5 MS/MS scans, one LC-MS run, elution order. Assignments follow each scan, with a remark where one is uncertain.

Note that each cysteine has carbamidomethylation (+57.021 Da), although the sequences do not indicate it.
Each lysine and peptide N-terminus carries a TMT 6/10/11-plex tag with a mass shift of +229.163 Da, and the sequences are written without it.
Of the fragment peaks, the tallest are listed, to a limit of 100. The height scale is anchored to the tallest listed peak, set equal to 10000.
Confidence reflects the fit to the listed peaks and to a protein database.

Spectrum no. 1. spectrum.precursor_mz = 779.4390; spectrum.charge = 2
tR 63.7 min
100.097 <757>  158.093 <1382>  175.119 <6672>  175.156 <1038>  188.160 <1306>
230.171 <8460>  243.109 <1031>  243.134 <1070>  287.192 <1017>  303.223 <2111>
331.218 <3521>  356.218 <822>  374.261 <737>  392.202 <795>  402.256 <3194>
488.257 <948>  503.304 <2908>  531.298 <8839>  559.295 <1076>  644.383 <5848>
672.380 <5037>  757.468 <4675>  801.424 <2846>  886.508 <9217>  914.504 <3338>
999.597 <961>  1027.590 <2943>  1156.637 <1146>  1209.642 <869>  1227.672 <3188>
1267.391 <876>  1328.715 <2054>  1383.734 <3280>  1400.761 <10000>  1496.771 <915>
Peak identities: y1 +R = 175.12, y5 = 488.26, y6 +A = 559.30, y7 +L = 672.38, y8 +E = 801.42, y9 +L = 914.50, y10 +I = 1027.59, y11 +E = 1156.64, y12 +A = 1227.67, b1 +T = 331.22, b2 +A = 402.26, b3 +E = 531.30, b4 +I = 644.38, b5 +L = 757.47, b6 +E = 886.51, b7 +L = 999.60, y1-NH3 = 158.09, a1 = 303.22, a2 = 374.26, a3 = 503.30, int AGN = 243.11, int EI = 243.13, int EIL = 356.22, whole tag = 230.17
Interpretation: TAEILELAGNAAR (99%)
Modifications: only the fixed ones | Precursor mass error: -5.8 ppm | Specificity: one end was not made by the enzyme | Order not fixed by the main ion series: G9-A12

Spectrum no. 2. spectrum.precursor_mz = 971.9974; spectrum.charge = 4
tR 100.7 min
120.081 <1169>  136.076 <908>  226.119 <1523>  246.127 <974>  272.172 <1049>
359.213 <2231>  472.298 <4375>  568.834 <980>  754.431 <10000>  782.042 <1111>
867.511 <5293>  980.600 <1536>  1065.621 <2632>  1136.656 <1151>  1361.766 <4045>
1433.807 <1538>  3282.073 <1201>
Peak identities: y2 +PR = 272.17, y9 = 1065.62, y10 +A = 1136.66, y10++ = 568.83, y12 +PQ = 1361.77, b1 +E = 359.21, b2 +I = 472.30, b5 +PAN = 754.43, b6 +I = 867.51, b7 +I = 980.60, int PQ = 226.12, Imm-F = 120.08, Imm-Y = 136.08
Interpretation: EIPANIIYEDDQCIAFNDVAPQAPTHFLVVPR isolated at M+3 (85%)
Modifications: only the fixed ones | Organism: Danio rerio | Order not fixed by the main ion series: P3-N5, Y8-A20, P21-Q22, P24-V30, P31-R32

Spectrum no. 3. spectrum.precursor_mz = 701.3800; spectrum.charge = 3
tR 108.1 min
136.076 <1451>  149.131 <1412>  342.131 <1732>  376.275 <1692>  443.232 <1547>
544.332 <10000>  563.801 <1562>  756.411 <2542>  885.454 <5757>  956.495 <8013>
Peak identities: b3 +SIN = 544.33, b5 +PD = 756.41, b6 +E = 885.45, b7 +A = 956.50, int PDE = 342.13, Imm-Y = 136.08
Interpretation: SINPDEAVAYGAAVQAAIL (60%)

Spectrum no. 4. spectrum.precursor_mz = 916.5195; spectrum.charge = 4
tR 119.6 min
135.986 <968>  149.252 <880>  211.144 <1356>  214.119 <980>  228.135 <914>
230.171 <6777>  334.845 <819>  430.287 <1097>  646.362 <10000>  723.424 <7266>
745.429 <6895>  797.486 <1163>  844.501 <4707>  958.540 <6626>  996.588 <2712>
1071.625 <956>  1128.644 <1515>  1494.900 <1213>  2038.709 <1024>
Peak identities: y4 = 723.42, y9 = 1494.90, y10++ +V = 797.49, y14++ = 996.59, b2 +SI = 430.29, b4 +TD = 646.36, b5 +V = 745.43, b6 +V = 844.50, b7 +N = 958.54, b8 +I = 1071.63, b9 +G = 1128.64, int PL = 211.14, int VN = 214.12, int NI = 228.14, whole tag = 230.17
Interpretation: SITDVVNIGIGGSDLGPLMVTEALKPYSK isolated at M+1 (90%)
Modifications: only the fixed ones | Organism: Danio rerio | Order not fixed by the main ion series: S1-I2, T3-D4, I10-L15, G16-M19, T21-K25, P26-K29

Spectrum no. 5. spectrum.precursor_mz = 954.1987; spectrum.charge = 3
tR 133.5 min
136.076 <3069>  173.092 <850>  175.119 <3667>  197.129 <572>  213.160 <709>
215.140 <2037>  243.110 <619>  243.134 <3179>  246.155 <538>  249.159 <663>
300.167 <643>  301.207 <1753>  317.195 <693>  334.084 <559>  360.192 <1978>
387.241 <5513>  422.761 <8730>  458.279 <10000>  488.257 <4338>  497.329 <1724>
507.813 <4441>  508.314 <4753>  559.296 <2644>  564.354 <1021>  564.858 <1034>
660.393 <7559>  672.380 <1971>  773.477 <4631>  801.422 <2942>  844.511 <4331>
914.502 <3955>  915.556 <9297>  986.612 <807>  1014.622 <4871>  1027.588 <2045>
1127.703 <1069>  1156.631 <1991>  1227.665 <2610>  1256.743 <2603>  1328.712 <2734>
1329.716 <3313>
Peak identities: y1 +R = 175.12, y2 +A = 246.16, y3 +A = 317.20, y5 +GN = 488.26, y6 +A = 559.30, y7 +L = 672.38, y8 +E = 801.42, y9 +L = 914.50, y10 +I = 1027.59, y11 +E = 1156.63, y12 +A = 1227.67, y13 +T = 1328.71, b1 +A = 301.21, b3 +PV = 497.33, b4 +Y = 660.39, b5 +L = 773.48, b6 +A = 844.51, b7 +A = 915.56, b8 +V = 1014.62, b9 +L = 1127.70, b10 +E = 1256.74, y3-NH3 = 300.17, int TA = 173.09, int PV = 197.13, int VL = 213.16, int LT = 215.14, int AGN = 243.11, int LE = 243.13, int PVY = 360.19, Imm-Y = 136.08, y13 iso1 = 1329.72
Interpretation: APVYLAAVLEYLTAEILELAGNAAR (99%)
Modifications: only the fixed ones | Precursor mass error: -7.2 ppm | Specificity: one end was not made by the enzyme | Order not fixed by the main ion series: P2-V3, Y11-L12, G21-N22

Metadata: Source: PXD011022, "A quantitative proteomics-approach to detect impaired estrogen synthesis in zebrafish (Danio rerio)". Species of origin: Danio rerio. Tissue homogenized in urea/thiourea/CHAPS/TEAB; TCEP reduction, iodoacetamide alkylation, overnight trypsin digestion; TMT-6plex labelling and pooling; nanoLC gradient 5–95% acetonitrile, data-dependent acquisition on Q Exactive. Conditions of this sample: material: testis; time: 21 days exposure. Protease: trypsin. The experiment used Q Exactive as its mass spectrometer.